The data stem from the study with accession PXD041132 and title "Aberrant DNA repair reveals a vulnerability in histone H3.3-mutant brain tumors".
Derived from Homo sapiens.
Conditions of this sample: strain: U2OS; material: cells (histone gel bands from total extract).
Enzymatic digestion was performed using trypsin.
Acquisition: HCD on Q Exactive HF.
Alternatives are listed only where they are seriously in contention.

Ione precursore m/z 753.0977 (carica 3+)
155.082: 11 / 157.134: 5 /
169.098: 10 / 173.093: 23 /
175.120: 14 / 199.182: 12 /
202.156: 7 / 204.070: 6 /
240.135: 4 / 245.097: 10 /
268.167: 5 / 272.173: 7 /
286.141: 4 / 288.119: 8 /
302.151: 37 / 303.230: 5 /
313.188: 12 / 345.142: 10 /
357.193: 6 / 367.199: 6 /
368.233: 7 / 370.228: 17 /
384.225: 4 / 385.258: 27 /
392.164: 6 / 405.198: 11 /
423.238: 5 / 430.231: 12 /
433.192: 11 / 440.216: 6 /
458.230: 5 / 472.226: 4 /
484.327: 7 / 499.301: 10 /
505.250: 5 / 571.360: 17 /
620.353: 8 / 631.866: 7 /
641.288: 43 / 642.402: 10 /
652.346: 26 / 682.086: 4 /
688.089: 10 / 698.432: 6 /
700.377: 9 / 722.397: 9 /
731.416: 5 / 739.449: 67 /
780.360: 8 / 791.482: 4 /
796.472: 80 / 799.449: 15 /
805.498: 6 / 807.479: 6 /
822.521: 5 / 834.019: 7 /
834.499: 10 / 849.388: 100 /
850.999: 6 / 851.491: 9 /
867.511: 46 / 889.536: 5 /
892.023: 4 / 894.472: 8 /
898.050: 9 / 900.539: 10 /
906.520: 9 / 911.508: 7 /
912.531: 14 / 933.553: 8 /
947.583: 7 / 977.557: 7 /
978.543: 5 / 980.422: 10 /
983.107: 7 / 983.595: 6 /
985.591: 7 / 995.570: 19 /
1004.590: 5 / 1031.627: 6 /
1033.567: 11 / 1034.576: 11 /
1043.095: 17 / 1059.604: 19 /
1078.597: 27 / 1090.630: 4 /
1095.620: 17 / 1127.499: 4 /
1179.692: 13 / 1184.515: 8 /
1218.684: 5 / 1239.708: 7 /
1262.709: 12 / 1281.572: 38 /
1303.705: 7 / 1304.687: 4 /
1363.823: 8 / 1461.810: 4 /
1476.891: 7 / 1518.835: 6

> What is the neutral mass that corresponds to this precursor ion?
2256.271 Da, found by subtracting 1.00728 from the m/z and multiplying the difference by 3.

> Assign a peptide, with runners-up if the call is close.
TADGIVSHLK(+56.03)K(+56.03)QAGPASVPLR
Certainty: 90%

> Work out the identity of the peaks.
175.120,y1
385.258,y3
484.327,y4
571.360,y5
642.402,y6
739.449,y7
370.228,y7²⁺
796.472,y8
867.511,y9
995.570,y10
1179.692,y11
1363.823,y12
1476.891,y13
807.479,y14²⁺
850.999,y15²⁺
900.539,y16²⁺
985.591,y18²⁺
1043.095,y19²⁺
173.093,b2
288.119,b3
345.142,b4
458.230,b5
894.472,b9
1078.597,b10
1262.709,b11
631.866,b11²⁺
1461.810,b13
731.416,b13²⁺
1518.835,b14
368.233,y3-NH3
313.188,y6-NH3²⁺
977.557,y10-H2O
978.543,y10-NH3
892.023,y16-NH3²⁺
1034.576,y19-NH3²⁺
155.082,b2-H2O
440.216,b5-H2O
722.397,b13-H2O²⁺
799.449,b15-H2O²⁺
1033.567,b20-NH3²⁺
430.231,a5
169.098,internal PA
286.141,internal DGI
384.225,internal K(+56.03)QA

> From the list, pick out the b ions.
b2, b3, b4, b5, b9, b10, b11, b13 and b14.

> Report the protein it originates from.
Protein disulfide-isomerase A3 (PDIA3, P30101), residues 120 to 140.

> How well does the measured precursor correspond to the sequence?
Theoretical m/z 753.0936; mass error +5.4 ppm.